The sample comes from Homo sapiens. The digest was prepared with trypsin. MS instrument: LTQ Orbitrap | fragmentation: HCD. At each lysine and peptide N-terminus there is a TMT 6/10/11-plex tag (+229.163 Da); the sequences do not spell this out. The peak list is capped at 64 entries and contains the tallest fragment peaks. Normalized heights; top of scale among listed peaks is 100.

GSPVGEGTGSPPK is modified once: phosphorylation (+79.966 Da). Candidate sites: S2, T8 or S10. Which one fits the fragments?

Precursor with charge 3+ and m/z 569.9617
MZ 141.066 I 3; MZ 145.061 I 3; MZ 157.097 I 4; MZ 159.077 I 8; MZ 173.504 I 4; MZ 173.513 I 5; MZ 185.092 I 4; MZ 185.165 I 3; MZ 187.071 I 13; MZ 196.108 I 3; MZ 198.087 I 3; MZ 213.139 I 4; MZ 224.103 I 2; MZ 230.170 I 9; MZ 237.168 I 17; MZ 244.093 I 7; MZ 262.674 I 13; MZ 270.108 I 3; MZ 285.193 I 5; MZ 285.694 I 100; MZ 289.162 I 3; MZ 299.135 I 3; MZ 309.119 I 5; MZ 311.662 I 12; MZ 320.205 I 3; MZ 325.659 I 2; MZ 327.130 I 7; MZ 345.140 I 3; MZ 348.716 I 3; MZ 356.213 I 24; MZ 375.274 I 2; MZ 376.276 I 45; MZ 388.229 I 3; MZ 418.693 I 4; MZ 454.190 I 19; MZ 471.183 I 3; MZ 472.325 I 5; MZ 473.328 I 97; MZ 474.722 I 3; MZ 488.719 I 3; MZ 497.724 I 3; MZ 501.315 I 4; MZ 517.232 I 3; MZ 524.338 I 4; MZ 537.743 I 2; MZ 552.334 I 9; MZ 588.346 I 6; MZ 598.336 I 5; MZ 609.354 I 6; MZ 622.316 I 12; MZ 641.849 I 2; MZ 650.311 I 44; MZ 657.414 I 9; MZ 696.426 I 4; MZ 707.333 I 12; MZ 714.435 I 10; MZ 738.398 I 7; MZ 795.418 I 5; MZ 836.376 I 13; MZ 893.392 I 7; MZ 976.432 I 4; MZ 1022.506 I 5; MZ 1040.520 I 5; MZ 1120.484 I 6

Take b2 at 454.190, b4 at 650.311 and b6 at 836.376: this evidence fits S2 and not T8. On the basis of b2 at 454.190, b4 at 650.311 and b6 at 836.376, the site that fits is S2, not S10. The peptide is GS(ph)PVGEGTGSPPK; the site is S2.

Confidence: near certain
Fragment assignments: GT-H2O internal at 141.066; GS internal at 145.061; VG internal at 157.097; GT internal at 159.077; SP internal at 185.092; GE internal at 187.071; intact tag at 230.170; y2(2+) at 237.168; GEG internal at 244.093; y3(2+) at 285.694; y4-H2O(2+) at 320.205; GEGT internal at 345.140; y5-H2O(2+) at 348.716; b2-H3PO4 at 356.213; y1 at 376.276; b2 at 454.190; y2 at 473.328; b4-H3PO4 at 552.334; b5-H3PO4 at 609.354; a4 at 622.316; b4 at 650.311; y4 at 657.414; y5-H2O at 696.426; b5 at 707.333; y5 at 714.435; b6-H3PO4 at 738.398; b7-H3PO4 at 795.418; b6 at 836.376; b7 at 893.392; b8-H2O at 976.432; b10-H3PO4 at 1040.520; b10-H2O at 1120.484